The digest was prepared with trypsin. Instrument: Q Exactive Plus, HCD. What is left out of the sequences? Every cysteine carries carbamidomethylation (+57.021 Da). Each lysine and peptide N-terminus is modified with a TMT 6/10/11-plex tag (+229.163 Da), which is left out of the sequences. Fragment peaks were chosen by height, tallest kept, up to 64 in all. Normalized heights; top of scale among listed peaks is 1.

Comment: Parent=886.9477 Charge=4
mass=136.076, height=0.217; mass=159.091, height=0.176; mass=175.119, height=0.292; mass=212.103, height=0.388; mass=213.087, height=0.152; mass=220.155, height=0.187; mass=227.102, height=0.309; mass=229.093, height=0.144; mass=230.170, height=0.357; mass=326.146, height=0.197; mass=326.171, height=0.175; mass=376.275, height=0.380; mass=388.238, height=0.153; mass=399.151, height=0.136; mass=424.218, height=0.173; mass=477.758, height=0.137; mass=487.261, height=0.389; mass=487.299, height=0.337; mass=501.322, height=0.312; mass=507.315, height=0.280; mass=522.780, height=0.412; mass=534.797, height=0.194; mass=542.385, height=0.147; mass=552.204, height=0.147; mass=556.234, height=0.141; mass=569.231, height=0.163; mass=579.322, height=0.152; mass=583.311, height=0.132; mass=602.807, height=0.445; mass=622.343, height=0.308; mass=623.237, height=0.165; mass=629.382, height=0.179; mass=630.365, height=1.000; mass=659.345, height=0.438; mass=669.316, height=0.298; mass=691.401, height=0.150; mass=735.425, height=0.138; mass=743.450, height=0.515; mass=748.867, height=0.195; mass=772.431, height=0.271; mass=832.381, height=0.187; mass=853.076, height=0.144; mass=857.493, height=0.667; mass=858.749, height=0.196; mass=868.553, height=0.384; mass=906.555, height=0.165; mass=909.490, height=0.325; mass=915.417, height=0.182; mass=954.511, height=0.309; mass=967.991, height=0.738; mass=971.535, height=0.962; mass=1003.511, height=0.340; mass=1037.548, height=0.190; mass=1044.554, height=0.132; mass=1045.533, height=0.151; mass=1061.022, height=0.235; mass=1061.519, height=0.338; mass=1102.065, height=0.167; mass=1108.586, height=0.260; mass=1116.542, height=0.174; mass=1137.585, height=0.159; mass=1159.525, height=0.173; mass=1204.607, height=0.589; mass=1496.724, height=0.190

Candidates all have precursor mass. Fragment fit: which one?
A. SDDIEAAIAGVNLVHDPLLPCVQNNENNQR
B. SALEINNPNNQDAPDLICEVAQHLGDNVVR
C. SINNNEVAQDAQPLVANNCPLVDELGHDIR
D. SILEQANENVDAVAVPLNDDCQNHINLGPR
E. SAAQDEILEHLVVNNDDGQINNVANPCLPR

Option B. Matched b and y ions stand at 2 for A, 19 for B, 2 for C, 1 for D and 2 for E.

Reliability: confident
Assignments: y1 175.119; internal NP 212.103; internal PD 213.087; internal NN 229.093; whole tag 230.170; internal NNP 326.146; internal PDL 326.171; b2 388.238; internal DAPD 399.151; y4 487.299; b3 501.322; internal PNNQD 569.231; b4 630.365; y6 659.345; b5 743.450; y13 2+ 748.867; y7 772.431; b6 857.493; y23 3+ 858.749; y8 909.490; b7-NH3 954.511; y17 2+ 967.991; b7 971.535; y18 2+ 1003.511; y9 1037.548; y19 2+ 1061.022; y19 2+ 13C 1061.519; y10 1108.586; y20-NH3 2+ 1116.542; y13 1496.724